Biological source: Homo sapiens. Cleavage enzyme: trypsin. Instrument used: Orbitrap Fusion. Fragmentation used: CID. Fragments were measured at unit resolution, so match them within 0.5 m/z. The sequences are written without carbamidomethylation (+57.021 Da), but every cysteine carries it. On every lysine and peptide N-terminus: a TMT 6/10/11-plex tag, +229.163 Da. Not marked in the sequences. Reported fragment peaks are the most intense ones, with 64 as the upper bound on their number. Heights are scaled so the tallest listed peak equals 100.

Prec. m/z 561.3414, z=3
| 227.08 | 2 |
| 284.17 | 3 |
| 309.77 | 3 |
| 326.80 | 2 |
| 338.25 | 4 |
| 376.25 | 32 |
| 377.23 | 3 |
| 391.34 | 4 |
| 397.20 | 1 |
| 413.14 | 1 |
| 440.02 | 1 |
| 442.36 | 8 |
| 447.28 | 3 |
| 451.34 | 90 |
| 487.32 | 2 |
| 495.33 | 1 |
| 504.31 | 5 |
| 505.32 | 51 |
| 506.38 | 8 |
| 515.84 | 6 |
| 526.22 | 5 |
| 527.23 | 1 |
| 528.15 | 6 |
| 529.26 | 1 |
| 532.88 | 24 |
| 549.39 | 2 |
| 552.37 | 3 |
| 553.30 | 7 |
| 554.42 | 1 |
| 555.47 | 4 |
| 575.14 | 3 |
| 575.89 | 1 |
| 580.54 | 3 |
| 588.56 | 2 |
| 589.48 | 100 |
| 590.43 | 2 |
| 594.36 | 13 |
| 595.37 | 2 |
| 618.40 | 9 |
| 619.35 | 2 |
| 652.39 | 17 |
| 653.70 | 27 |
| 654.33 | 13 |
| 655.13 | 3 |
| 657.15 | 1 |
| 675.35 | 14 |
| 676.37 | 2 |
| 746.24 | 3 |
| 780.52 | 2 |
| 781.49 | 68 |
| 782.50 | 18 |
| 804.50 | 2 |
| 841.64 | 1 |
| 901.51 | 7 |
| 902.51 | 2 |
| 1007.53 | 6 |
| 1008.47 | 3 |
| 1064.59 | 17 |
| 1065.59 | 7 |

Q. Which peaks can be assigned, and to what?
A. y1 at 376.25 | y2 at 505.32 | y3 at 618.40 | y3^2 at 309.77 | y4 at 675.35 | y4^2 at 338.25 | y5 at 804.50 | y6 at 901.51 | y6^2 at 451.34 | y7^2 at 515.84 | b3 at 553.30 | b4 at 652.39 | b5 at 781.49 | b5^2 at 391.34 | b7 at 1007.53 | b7^2 at 504.31 | b8 at 1064.59 | b8^2 at 532.88 | b9^2 at 589.48 | b10^2 at 653.70 | y2-18 at 487.32 | y6-18^2 at 442.36 | y1 iso1 at 377.23 | y2 iso1 at 506.38 | b3 iso1 at 554.42 | y3 iso1 at 619.35 | y4 iso1 at 676.37 | b5 iso1 at 782.50 | y6 iso1 at 902.51 | b7 iso1 at 1008.47 | b8 iso1 at 1065.59

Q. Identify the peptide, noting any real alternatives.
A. PLLVEPEGLEK
Estimated probability: 0.90
Not ruled out: FQLKESDK (confidence 0.05)

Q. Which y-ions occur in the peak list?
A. y1, y2, y3, y4, y5, y6 and y7.